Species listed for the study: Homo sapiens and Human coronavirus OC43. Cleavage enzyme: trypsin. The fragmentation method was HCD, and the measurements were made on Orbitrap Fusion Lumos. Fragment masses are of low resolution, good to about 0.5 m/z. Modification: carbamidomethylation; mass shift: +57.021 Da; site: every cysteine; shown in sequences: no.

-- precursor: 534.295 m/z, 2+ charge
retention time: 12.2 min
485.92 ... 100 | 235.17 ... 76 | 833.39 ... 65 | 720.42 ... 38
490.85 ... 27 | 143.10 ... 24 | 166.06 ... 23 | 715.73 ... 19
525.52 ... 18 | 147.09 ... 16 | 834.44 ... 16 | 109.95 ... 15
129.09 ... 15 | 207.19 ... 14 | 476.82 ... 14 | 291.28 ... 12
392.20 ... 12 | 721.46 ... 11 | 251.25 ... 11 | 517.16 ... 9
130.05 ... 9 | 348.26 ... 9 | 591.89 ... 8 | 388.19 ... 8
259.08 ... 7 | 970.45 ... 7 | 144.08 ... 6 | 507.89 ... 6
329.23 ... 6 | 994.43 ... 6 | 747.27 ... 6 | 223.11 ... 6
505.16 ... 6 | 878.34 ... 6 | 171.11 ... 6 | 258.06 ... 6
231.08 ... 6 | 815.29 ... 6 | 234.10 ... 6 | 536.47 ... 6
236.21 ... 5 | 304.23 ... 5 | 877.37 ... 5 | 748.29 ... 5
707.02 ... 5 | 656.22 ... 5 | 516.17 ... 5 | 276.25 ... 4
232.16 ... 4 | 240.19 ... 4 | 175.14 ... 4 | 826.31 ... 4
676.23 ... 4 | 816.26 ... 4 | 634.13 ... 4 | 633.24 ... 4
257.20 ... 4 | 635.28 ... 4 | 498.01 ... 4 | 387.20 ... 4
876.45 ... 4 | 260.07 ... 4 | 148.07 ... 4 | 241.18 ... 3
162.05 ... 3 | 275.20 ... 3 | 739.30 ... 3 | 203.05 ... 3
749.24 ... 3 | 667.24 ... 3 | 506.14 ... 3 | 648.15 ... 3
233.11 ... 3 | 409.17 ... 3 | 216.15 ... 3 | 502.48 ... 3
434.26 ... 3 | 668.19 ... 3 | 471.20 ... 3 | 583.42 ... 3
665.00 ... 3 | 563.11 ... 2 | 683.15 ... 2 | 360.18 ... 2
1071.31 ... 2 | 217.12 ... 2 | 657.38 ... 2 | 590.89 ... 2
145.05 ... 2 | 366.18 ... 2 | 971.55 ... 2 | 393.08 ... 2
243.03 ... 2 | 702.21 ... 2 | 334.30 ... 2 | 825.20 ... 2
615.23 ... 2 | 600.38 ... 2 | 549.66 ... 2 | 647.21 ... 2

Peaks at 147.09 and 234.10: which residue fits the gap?
The two peaks differ by 87.01; this matches serine (S), residue mass 87.03.

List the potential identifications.
PHLSQLTGSK (99%)

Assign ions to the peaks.
- immonium H, 109.95
- y(1)-H2O, 129.09
- y(1), 147.09
- a(2), 207.19
- y(2)-H2O, 216.15
- y(2), 234.10
- b(2), 235.17
- y(3), 291.28
- b(3), 348.26
- y(4), 392.20
- y(4) iso1, 393.08
- y(9)-H2O 2+, 476.82
- y(9) 2+, 485.92
- parent-H2O 2+, 525.52
- y(7), 720.42
- y(7) iso1, 721.46
- y(8), 833.39
- y(9), 970.45
- y(9) iso1, 971.55

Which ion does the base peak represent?
That's y(9) 2+ at m/z 485.92, in other words the last 9 residues (HLSQLTGSK), charge 2+.

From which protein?
CLIP-associating protein 2 (CLASP2, O75122, Homo sapiens), residues 1257 to 1266.